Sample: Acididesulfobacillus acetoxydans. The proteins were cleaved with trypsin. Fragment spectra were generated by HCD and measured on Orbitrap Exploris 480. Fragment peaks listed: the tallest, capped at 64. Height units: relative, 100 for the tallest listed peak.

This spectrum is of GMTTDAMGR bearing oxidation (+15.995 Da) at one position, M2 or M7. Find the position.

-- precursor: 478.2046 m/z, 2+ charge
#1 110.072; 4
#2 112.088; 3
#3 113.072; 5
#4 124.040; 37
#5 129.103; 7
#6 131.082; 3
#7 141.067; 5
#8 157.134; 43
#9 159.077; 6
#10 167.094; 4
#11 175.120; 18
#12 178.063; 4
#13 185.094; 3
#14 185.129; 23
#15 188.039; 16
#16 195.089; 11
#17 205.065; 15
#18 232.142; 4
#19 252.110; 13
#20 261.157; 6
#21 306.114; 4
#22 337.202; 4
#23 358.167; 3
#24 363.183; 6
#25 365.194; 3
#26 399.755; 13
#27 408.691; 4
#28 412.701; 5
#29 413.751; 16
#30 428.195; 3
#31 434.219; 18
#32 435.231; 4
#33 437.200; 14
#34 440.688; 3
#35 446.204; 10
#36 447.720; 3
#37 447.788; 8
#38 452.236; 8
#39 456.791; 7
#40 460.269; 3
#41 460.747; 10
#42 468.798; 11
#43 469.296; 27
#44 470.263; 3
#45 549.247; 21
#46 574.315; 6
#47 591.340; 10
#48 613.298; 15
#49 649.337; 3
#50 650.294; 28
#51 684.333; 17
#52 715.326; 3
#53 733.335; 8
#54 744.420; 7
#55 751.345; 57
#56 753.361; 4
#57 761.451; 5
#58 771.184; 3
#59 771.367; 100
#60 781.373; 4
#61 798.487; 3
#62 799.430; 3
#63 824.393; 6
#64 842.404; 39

Modified at M2: GM[Oxidation]TTDAMGR. Evidence: y5 at 549.247, y6 at 650.294 and y7 at 751.345. Fits M2. Does not fit M7.

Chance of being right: 99%
Fragment ions: 112.088: imm(R-NH3) | 141.067: b2-CH4SO | 175.120: y1 | 205.065: b2 | 232.142: y2 | 306.114: b3 | 363.183: y3 | 434.219: y4 | 440.688: y8-H2O++ | 446.204: prec-CH4SO++ | 549.247: y5 | 650.294: y6 | 733.335: y7-H2O | 751.345: y7